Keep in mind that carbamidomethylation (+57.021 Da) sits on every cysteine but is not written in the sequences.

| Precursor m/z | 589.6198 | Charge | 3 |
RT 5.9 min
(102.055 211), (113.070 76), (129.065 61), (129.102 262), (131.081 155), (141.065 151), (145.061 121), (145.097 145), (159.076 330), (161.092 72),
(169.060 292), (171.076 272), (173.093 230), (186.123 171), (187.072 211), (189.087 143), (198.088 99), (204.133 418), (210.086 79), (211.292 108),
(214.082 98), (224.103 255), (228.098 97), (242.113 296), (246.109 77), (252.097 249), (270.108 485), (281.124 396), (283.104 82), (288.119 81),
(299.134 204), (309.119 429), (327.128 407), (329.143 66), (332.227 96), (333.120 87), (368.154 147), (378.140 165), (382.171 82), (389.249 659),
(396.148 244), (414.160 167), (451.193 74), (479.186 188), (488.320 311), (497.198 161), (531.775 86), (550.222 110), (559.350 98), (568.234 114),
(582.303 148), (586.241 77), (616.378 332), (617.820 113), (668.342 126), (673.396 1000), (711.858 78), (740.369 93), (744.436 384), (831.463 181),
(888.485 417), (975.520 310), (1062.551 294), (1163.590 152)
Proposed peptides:
#1 EGTGSTATSSGSAGGAVGKGK: 99%
Modifications: none
Formula: C69H119N23O31
Theoretical neutral mass: 1765.8442 Da
Precursor mass error: -3.8 ppm
Neutral mass: 1765.838 Da
Stretches of unproven order: E1-G2, G20-K21
Interpreted peaks: 204.133 is y2, 332.227 is y3, 389.249 is y4, 488.320 is y5, 559.350 is y6, 616.378 is y7, 673.396 is y8, 744.436 is y9, 831.463 is y10, 888.485 is y11, 975.520 is y12, 1062.551 is y13, 531.775 is y13 2+, 1163.590 is y14, 582.303 is y14 2+, 617.820 is y15 2+, 668.342 is y16 2+, 711.858 is y17 2+, 740.369 is y18 2+, 187.072 is b2, 288.119 is b3, 129.102 is y1-H2O, 186.123 is y2-H2O, 169.060 is b2-H2O, 270.108 is b3-H2O, 327.128 is b4-H2O, 414.160 is b5-H2O, 586.241 is b7-H2O, 102.055 is a1, 159.076 is a2, 129.065 is AG internal, 145.061 is GS internal, 145.097 is TA-CO internal, 161.092 is ST-CO internal, 171.076 is ST-H2O internal, 173.093 is TA internal, 189.087 is ST internal, 228.098 is TGS-H2O internal, 246.109 is TGS internal

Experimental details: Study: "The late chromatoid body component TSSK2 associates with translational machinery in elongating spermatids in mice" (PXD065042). The sample derives from Mus musculus. Sample conditions: strain: C57BL/6; material: testis lysate; treatment: anti-TSSK2 immunoprecipitation; extract: co-immunoprecipitation on Protein G beads. Peptides were generated by digestion with trypsin. These are HCD spectra acquired on Q Exactive HF.